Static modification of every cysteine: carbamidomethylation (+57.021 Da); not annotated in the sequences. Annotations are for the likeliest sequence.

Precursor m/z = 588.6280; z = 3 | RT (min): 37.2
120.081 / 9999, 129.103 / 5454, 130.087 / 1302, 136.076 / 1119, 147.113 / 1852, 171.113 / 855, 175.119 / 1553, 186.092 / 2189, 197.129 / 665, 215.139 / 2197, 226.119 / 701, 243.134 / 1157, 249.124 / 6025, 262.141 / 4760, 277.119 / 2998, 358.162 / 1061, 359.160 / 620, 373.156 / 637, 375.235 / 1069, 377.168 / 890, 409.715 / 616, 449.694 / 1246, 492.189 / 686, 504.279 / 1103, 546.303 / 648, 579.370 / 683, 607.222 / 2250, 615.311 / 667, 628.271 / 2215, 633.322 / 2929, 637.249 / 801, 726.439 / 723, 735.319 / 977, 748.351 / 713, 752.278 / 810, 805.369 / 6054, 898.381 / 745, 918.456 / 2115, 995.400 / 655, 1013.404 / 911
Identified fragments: {"y1": 175.119, "y3": 375.235, "y4": 504.279, "y5": 633.322, "y6": 748.351, "y7": 805.369, "y8": 918.456, "y5-18": 615.311, "a2": 171.113, "PM[Oxidation]Q internal": 373.156, "F immonium": 120.081}
Possible peptides:
#1 PTKPM[Oxidation]QFLGDEETVR (prob. 0.99)
Monoisotopic mass: 1762.8560 Da; Explained intensity: 37%; Backbone bonds with an ion: 7 of 14; Protein match: Phosphoglycerate mutase 2 (PGAM2, P15259); Position in protein: 226-240; Observed mass: 1762.862 Da; Order taken from the database: P1-F7, T13-V14

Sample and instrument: The material is from Homo sapiens. The protein sample was treated with trypsin for digestion. Precursors were fragmented using HCD.